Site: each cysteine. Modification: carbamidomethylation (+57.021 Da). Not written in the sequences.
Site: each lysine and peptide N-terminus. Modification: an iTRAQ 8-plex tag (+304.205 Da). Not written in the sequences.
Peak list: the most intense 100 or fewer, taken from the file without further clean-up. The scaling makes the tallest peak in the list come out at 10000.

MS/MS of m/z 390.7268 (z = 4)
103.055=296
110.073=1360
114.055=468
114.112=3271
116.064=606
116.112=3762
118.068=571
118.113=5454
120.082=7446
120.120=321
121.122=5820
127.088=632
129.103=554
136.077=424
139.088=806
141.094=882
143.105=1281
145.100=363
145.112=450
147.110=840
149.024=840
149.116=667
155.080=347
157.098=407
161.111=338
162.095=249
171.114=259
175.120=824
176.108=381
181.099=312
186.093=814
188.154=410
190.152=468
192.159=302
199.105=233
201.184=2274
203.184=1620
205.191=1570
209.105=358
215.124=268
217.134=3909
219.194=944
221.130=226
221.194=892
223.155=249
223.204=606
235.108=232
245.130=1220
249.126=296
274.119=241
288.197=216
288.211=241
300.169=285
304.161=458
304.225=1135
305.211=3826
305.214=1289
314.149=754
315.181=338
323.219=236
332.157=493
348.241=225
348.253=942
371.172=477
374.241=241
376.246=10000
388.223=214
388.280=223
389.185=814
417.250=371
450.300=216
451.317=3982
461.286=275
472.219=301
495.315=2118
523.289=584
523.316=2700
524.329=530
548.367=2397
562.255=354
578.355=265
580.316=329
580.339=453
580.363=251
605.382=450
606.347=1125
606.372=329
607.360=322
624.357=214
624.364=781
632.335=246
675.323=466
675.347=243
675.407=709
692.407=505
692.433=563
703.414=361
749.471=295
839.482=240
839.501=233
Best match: AFTPFSGPK
Conf.: 0.99
Modified residues: only the fixed ones; Formula: C60[13C]14H114N16[15N]2O18; Calculated monoisotopic mass: 1558.8969 Da; Share of listed intensity explained: 49%; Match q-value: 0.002; Protein: Xaa-Pro dipeptidase (PEPD, A0ABI7X4S9); Position in protein: 537-545; Species: Felis catus; Measured neutral mass: 1558.878 Da
Annotated peaks:
451.317,y1
548.367,y2
605.382,y3
692.433,y4
839.501,y5
376.246,b1
523.316,b2
624.364,b3
675.407,y4-NH3
606.347,b3-H2O
703.414,b4-H2O
348.253,a1
495.315,a2
314.149,internal-PFS-H2O
332.157,internal-PFS
305.211,whole tag
114.112,reporter
116.112,reporter
118.113,reporter
120.120,reporter
121.122,reporter

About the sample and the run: The sample under study is from Felis catus. Experimental condition: time: 7 days post-infection. Proteolysis was carried out with trypsin. Data were collected on TripleTOF 5600.